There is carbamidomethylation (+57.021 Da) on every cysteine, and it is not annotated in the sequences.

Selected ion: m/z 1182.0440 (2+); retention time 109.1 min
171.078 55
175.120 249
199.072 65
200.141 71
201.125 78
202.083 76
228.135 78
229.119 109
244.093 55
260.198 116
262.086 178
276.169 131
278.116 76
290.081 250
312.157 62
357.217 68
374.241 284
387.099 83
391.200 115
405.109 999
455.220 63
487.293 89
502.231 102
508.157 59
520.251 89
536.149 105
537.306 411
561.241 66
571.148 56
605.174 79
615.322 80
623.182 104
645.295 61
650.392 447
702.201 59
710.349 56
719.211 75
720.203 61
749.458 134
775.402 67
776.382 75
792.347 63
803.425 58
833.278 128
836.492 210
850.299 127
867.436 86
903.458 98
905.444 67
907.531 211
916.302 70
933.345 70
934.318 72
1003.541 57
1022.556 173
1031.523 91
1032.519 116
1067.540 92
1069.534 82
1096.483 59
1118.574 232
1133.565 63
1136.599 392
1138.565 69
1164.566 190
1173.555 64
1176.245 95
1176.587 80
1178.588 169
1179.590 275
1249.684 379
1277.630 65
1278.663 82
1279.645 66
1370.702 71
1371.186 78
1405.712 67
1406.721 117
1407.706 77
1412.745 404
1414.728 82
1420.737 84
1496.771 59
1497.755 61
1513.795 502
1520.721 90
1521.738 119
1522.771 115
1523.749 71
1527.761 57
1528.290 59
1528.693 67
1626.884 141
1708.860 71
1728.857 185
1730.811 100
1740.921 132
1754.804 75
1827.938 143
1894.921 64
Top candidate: CEDMSNLTYLNDASVLYNLK (90%)
Theoretical neutral mass: 2362.0821 Da
Precursor error: -3.7 ppm
Intensity explained: 52%
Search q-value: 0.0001
Order not fixed by the main ion series: C1-E2, L19-K20
Labelled peaks: 260.198 y2 | 374.241 y3 | 537.306 y4 | 650.392 y5 | 749.458 y6 | 836.492 y7 | 907.531 y8 | 1022.556 y9 | 1136.599 y10 | 1249.684 y11 | 1412.745 y12 | 1513.795 y13 | 1626.884 y14 | 1740.921 y15 | 290.081 b2 | 405.109 b3 | 536.149 b4 | 623.182 b5 | 357.217 y3-NH3 | 1496.771 y13-NH3 | 387.099 b3-H2O | 605.174 b5-H2O | 719.211 b6-H2O | 720.203 b6-NH3 | 833.278 b7-NH3 | 933.345 b8-H2O | 262.086 a2 | 508.157 a4 | 200.141 internal NL-CO | 202.083 internal SN | 228.135 internal NL | 278.116 internal YN | 391.200 internal YLN

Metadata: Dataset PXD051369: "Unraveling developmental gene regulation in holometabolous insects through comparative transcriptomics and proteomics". Source organism: Bombyx mori. Sample details: material: whole animal; time: pupa, day 3 post-pupation; stage: pupa. Proteins were digested with trypsin. The instrument was Orbitrap Exploris 480, and the fragmentation method was HCD.